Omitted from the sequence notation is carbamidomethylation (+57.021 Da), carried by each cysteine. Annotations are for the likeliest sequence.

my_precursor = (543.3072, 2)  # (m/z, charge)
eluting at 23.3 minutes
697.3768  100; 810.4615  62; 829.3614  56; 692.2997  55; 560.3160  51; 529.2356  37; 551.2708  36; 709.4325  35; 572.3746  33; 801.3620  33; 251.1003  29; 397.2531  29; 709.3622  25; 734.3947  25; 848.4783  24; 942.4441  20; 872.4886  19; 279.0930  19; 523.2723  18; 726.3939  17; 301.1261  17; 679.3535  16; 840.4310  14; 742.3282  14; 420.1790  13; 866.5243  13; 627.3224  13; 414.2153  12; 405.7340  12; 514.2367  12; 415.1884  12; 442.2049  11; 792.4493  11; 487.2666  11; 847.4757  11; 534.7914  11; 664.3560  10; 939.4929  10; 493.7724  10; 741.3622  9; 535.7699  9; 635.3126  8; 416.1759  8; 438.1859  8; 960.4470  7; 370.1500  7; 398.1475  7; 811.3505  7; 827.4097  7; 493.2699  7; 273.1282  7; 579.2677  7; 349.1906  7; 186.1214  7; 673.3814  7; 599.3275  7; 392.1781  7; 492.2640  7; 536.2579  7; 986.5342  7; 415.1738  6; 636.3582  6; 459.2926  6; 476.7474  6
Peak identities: 709.4325 is y6; 572.3746 is y5; 709.3622 is b6-NH3; 872.4886 is y7; 726.3939 is b6; 840.4310 is b7; 627.3224 is b5; 514.2367 is b4; 534.7914 is precursor-NH3^2+; 939.4929 is b8; 493.7724 is y8^2+; 349.1906 is a3; 186.1214 is a2; 599.3275 is a5; 986.5342 is y8; 459.2926 is y4
Likeliest peptide: VNYHLVNVK (99%)
Modified residues: none
Formula: C50H80N14O13
Intensity explained: 20%
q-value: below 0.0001
Protein: Methylenetetrahydrofolate reductase (NADPH) (MTHFR, P42898)
Location: 536-544

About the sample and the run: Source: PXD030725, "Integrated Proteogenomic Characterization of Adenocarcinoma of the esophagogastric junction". The sample under study is from Homo sapiens. Proteomic and phosphoproteomic profiling of esophagogastric junction adenocarcinoma tumors and paired normal adjacent tissues from patients. The design supports tumor versus normal adjacent tissue comparisons and comparison of proteomic subtypes among tumors. Sample details: material: esophagogastric junction tissue. The digest was prepared with trypsin. What were the spectra measured on? autoflex.